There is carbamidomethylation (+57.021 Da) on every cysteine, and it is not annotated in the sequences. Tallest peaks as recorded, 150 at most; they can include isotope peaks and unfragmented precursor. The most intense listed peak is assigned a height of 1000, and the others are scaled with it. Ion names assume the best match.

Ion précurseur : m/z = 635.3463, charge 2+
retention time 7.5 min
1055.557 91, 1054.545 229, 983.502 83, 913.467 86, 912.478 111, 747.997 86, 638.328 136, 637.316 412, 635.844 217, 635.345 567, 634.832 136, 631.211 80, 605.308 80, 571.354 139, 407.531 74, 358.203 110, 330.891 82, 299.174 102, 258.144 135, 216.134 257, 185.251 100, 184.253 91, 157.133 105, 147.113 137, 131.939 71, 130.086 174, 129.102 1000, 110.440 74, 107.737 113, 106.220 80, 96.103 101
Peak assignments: 129.10 -> y1-H2O; 130.09 -> y1-NH3; 147.11 -> y1; 216.13 -> b2; 258.14 -> y2-H2O; 358.20 -> b4; 635.35 -> prec^2; 635.84 -> prec^2 M+1; 637.32 -> y5; 912.48 -> y7; 983.50 -> y8; 1054.55 -> y9; 1055.56 -> y9 M+1
Match: SKAAFKPTYEK
Chance of being right: 0.99
Other contenders: -
Modified residues: none
Molecular formula: C59H92N14O17
Monoisotopic mass: 1268.6765 Da
Error: +1.2 ppm
Intensity explained: 67%
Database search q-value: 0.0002
Species: Aspergillus brasiliensis
Precursor neutral mass: 1268.678 Da
Residues the ladder does not order: S1-K2, F5-K6, P7-E10

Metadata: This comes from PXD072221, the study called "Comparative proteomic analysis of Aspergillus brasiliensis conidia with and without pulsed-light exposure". Species of origin: Aspergillus brasiliensis CBS 101740. Experimental condition: strain: CBS 101740; material: conidia; treatment: untreated control; dose: 0 J/cm2. Digestion enzyme: trypsin. Tandem mass spectra were obtained on Q Exactive HF.